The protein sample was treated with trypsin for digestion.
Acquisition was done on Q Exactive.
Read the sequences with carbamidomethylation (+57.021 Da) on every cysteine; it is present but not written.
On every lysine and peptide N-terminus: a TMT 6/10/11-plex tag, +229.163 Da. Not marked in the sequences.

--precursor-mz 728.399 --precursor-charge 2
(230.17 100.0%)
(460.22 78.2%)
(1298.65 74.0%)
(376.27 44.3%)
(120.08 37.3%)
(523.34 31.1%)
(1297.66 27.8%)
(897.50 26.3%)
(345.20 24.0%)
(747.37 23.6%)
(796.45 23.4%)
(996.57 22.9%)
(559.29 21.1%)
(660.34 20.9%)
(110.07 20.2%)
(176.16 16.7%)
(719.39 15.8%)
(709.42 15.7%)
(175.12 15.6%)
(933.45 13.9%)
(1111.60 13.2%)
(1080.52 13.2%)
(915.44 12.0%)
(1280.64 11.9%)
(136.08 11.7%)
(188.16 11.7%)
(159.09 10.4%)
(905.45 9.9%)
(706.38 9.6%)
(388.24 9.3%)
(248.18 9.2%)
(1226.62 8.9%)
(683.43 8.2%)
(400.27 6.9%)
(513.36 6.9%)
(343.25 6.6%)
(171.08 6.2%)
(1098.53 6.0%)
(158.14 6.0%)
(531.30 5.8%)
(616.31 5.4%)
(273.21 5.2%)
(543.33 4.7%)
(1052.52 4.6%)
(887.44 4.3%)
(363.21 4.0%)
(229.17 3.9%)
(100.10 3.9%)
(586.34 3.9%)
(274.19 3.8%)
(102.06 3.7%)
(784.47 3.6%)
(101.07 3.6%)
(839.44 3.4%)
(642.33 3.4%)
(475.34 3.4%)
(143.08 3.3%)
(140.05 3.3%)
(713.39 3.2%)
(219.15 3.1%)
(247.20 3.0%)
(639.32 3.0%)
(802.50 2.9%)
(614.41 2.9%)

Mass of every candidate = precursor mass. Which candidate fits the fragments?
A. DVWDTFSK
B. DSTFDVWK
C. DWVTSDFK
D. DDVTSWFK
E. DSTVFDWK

D
Ion types: b and y; matched: 4 for A, 4 for B, 7 for C, 14 for D and 4 for E.

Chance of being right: 99%
Ion assignments: 120.08 (immonium F) | 159.09 (immonium W) | 230.17 (intact tag) | 345.20 (b1) | 376.27 (y1) | 460.22 (b2) | 523.34 (y2) | 531.30 (a3) | 559.29 (b3) | 642.33 (b4-H2O) | 660.34 (b4) | 709.42 (y3) | 719.39 (p-H2O^2) | 747.37 (b5) | 796.45 (y4) | 897.50 (y5) | 905.45 (a6) | 915.44 (b6-H2O) | 933.45 (b6) | 996.57 (y6) | 1052.52 (a7) | 1080.52 (b7) | 1111.60 (y7)